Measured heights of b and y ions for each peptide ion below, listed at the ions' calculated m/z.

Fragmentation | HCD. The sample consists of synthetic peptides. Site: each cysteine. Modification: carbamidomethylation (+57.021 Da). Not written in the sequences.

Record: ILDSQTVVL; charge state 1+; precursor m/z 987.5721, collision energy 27
<peaks>
- 227.175 -> 8 <b2>
- 231.170 -> 4 <y2>
- 342.202 -> 18 <b3>
- 429.234 -> 12 <b4>
- 557.293 -> 42 <b5>
- 559.345 -> 5 <y5>
- 646.377 -> 7 <y6>
- 658.341 -> 64 <b6>
- 757.409 -> 100 <b7>
- 856.477 -> 57 <b8>
</peaks>

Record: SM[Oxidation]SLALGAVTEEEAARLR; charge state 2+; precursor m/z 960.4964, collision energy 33
<peaks>
- 175.119 -> 75 <y1>
- 235.075 -> 37 <b2>
- 288.203 -> 11 <y2>
- 322.107 -> 25 <b3>
- 435.191 -> 14 <b4>
- 506.228 -> 40 <b5>
- 586.378 -> 37 <y5>
- 622.833 -> 12 <y11^2>
- 651.344 -> 42 <y12^2>
- 707.886 -> 27 <y13^2>
- 715.421 -> 25 <y6>
- 743.405 -> 33 <y14^2>
- 799.947 -> 42 <y15^2>
- 843.463 -> 80 <y16^2>
- 844.464 -> 43 <y7>
- 973.506 -> 18 <y8>
- 1074.554 -> 54 <y9>
- 1173.622 -> 34 <y10>
- 1244.659 -> 30 <y11>
- 1301.681 -> 100 <y12>
- 1414.765 -> 40 <y13>
- 1485.802 -> 41 <y14>
</peaks>

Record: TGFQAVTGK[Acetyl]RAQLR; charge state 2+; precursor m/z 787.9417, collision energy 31
<peaks>
- 159.076 -> 21 <b2>
- 175.119 -> 100 <y1>
- 288.203 -> 7 <y2>
- 306.145 -> 19 <b3>
- 416.262 -> 6 <y3>
- 434.203 -> 31 <b4>
- 435.767 -> 7 <y7^2>
- 486.291 -> 9 <y8^2>
- 487.299 -> 32 <y4>
- 505.241 -> 63 <b5>
- 535.825 -> 7 <y9^2>
- 604.309 -> 24 <b6>
- 635.373 -> 9 <y11^2>
- 705.357 -> 7 <b7>
- 708.907 -> 22 <y12^2>
- 737.418 -> 11 <y13^2>
- 870.527 -> 7 <y7>
- 971.574 -> 25 <y8>
- 1070.643 -> 9 <y9>
- 1088.585 -> 20 <b10>
- 1159.622 -> 10 <b11>
- 1287.680 -> 10 <b12>
- 1400.765 -> 47 <b13>
</peaks>

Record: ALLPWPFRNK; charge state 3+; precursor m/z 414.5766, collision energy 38
<peaks>
- 185.128 -> 20 <b2>
- 261.156 -> 2 <y2>
- 331.193 -> 5 <y5^2>
- 417.257 -> 3 <y3>
- 424.232 -> 1 <y6^2>
- 564.325 -> 7 <y4>
- 661.378 -> 100 <y5>
- 847.457 -> 15 <y6>
- 944.510 -> 5 <y7>
</peaks>

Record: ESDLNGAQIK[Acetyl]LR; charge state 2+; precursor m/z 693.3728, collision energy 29
<peaks>
- 175.119 -> 19 <y1>
- 217.082 -> 2 <b2>
- 288.203 -> 19 <y2>
- 332.109 -> 33 <b3>
- 445.193 -> 6 <b4>
- 458.309 -> 40 <y3>
- 527.822 -> 2 <y9^2>
- 559.236 -> 3 <b5>
- 571.393 -> 35 <y4>
- 687.294 -> 2 <b7>
- 699.451 -> 56 <y5>
- 770.488 -> 26 <y6>
- 827.510 -> 100 <y7>
- 941.553 -> 94 <y8>
- 1054.637 -> 15 <y9>
- 1169.664 -> 9 <y10>
</peaks>

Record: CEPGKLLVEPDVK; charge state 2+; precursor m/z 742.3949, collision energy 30
<peaks>
- 147.113 -> 27 <y1>
- 246.181 -> 62 <y2>
- 290.081 -> 43 <b2>
- 444.155 -> 5 <b4>
- 458.261 -> 55 <y4>
- 587.304 -> 19 <y5>
- 597.858 -> 100 <y11^2>
- 669.342 -> 5 <b12^2>
- 685.334 -> 7 <b6>
- 686.372 -> 20 <y6>
- 798.418 -> 5 <b7>
- 799.456 -> 26 <y7>
- 897.486 -> 8 <b8>
- 912.540 -> 36 <y8>
- 1026.529 -> 9 <b9>
- 1040.635 -> 5 <y9>
- 1097.656 -> 7 <y10>
- 1194.709 -> 73 <y11>
- 1238.609 -> 15 <b11>
- 1337.677 -> 7 <b12>
</peaks>

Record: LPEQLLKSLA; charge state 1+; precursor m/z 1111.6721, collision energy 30
<peaks>
- 211.144 -> 5 <b2>
- 340.187 -> 8 <b3>
- 418.266 -> 22 <y4>
- 468.245 -> 84 <b4>
- 531.350 -> 10 <y5>
- 581.329 -> 100 <b5>
- 644.434 -> 6 <y6>
- 694.413 -> 50 <b6>
- 772.493 -> 6 <y7>
- 822.508 -> 37 <b7>
- 901.535 -> 2 <y8>
- 909.540 -> 32 <b8>
- 998.588 -> 7 <y9>
- 1022.624 -> 24 <b9>
</peaks>

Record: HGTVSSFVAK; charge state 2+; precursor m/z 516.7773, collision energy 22
<peaks>
- 147.113 -> 31 <y1>
- 195.088 -> 74 <b2>
- 218.150 -> 49 <y2>
- 296.135 -> 23 <b3>
- 317.218 -> 6 <y3>
- 358.672 -> 9 <b7^2>
- 395.204 -> 14 <b4>
- 408.206 -> 20 <b8^2>
- 443.725 -> 9 <b9^2>
- 569.268 -> 6 <b6>
- 638.351 -> 20 <y6>
- 716.336 -> 29 <b7>
- 737.419 -> 29 <y7>
- 815.405 -> 54 <b8>
- 838.467 -> 71 <y8>
- 886.442 -> 43 <b9>
- 895.488 -> 100 <y9>
</peaks>

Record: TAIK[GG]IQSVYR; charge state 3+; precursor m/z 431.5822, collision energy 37
<peaks>
- 173.092 -> 51 <b2>
- 175.119 -> 55 <y1>
- 286.176 -> 7 <b3>
- 338.182 -> 44 <y2>
- 437.251 -> 23 <y3>
- 524.283 -> 100 <y4>
- 528.314 -> 9 <b4>
- 652.341 -> 64 <y5>
- 765.425 -> 63 <y6>
- 1007.563 -> 12 <y7>
</peaks>

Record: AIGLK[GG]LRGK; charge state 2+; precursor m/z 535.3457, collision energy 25
<peaks>
- 147.113 -> 2 <y1>
- 185.128 -> 16 <b2>
- 204.134 -> 5 <y2>
- 242.150 -> 10 <b3>
- 355.234 -> 4 <b4>
- 358.232 -> 1 <y5^2>
- 360.235 -> 6 <y3>
- 414.774 -> 8 <y6^2>
- 433.782 -> 2 <b7^2>
- 443.285 -> 100 <y7^2>
- 473.319 -> 15 <y4>
- 499.827 -> 17 <y8^2>
- 597.372 -> 7 <b5>
- 710.456 -> 3 <b6>
- 715.457 -> 21 <y5>
- 828.541 -> 4 <y6>
- 866.557 -> 6 <b7>
- 885.563 -> 55 <y7>
- 923.578 -> 1 <b8>
</peaks>

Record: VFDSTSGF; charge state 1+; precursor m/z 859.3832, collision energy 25
<peaks>
- 166.086 -> 9 <y1>
- 223.108 -> 18 <y2>
- 247.144 -> 17 <b2>
- 310.140 -> 26 <y3>
- 362.171 -> 38 <b3>
- 411.187 -> 59 <y4>
- 449.203 -> 70 <b4>
- 498.219 -> 57 <y5>
- 550.251 -> 92 <b5>
- 613.246 -> 69 <y6>
- 637.283 -> 84 <b6>
- 694.304 -> 100 <b7>
</peaks>